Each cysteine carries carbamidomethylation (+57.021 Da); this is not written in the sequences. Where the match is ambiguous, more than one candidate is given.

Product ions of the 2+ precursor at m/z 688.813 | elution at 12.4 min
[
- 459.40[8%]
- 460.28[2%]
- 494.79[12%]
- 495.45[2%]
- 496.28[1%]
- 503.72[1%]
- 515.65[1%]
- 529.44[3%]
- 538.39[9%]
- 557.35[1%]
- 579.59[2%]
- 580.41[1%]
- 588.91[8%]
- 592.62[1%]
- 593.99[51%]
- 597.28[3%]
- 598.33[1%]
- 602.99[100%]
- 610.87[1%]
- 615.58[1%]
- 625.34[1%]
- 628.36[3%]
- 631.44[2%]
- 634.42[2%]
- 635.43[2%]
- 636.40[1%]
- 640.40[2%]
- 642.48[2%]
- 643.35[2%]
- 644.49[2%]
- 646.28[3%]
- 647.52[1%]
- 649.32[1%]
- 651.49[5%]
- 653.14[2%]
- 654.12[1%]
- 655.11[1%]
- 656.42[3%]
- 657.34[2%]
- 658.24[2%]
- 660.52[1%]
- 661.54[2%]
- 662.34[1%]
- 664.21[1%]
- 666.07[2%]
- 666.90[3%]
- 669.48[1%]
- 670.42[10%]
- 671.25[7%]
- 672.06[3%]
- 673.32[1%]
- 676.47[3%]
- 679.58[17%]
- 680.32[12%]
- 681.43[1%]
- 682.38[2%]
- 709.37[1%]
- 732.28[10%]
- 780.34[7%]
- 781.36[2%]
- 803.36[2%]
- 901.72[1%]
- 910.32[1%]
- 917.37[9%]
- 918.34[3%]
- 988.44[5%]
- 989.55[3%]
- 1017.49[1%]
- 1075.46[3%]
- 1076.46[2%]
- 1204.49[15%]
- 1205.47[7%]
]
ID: RGSYGSTAHASEPG (0.99)
PTMs: none | Elemental formula: C56H85N19O22 | Cleavages seen: 5 of 13 | Order taken from the database: R1-A8, P13-G14
Labelled peaks:
| m/z | ion |
|---|---|
| 597.28 | y6+ |
| 780.34 | b8+ |
| 917.37 | b9+ |
| 459.40 | b9++ |
| 988.44 | b10+ |
| 494.79 | b10++ |
| 1075.46 | b11+ |
| 538.39 | b11++ |
| 1204.49 | b12+ |
| 602.99 | b12++ |
| 593.99 | b12-H2O++ |
| 679.58 | p-H2O++ |
| 598.33 | y6+ isotope |
| 781.36 | b8+ isotope |
| 918.34 | b9+ isotope |
| 989.55 | b10+ isotope |
| 1205.47 | b12+ isotope |

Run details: Experimental condition: run type: standard; material: synthetic tryptic peptide pool. These are CID spectra acquired on Orbitrap Fusion ETD. Fragment tolerance: 0.5 m/z. Origin: chemical peptide synthesis.